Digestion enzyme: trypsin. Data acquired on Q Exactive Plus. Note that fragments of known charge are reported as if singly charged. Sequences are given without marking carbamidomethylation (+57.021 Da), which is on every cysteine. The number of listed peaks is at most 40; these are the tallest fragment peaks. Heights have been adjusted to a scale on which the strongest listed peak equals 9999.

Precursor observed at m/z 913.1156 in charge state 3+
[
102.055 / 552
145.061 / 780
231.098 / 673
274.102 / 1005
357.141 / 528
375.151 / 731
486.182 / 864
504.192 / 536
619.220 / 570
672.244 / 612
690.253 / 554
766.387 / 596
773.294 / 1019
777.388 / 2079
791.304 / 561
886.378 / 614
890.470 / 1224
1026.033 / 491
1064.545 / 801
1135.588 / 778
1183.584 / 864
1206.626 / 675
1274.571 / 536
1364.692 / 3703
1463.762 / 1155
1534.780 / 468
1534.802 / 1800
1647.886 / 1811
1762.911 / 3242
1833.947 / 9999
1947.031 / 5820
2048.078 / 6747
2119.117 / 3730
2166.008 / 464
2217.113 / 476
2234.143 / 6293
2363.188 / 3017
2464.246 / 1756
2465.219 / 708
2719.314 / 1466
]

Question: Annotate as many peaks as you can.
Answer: y19 at 1833.947; y21 at 2048.078; y23 at 2234.143; y20 at 1947.031; y22 at 2119.117; y14 at 1364.692; y18 at 1762.911; y24 at 2363.188; y17 at 1647.886; y16 at 1534.802; y25 at 2464.246; y15 at 1463.762; b8-18 at 773.294; b3 at 274.102; b5-18 at 486.182; y10 at 1064.545; b2 at 145.061; y11 at 1135.588; b4 at 375.151; y12 at 1206.626; int(ET) at 231.098; b9-18 at 886.378; b7-18 at 672.244; y7 at 766.387; b6 at 619.220; b8 at 791.304; b7 at 690.253; E immonium at 102.055; b5 at 504.192; b13 at 1274.571; b4-18 at 357.141; y23-17 at 2217.113

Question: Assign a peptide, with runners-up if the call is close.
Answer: SGETEDATIADLAVGTAAGQIKTGSMSR
Match confidence: 0.99

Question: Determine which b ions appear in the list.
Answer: b2, b3, b4, b5, b6, b7, b8 and b13.

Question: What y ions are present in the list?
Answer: y7, y10, y11, y12, y14, y15, y16, y17, y18, y19, y20, y21, y22, y23, y24 and y25.

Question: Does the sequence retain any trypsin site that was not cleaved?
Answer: missed=1; after K22.

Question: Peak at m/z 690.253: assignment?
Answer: The peak at m/z 690.253 is b7: the first 7 residues (SGETEDA), charge 1+.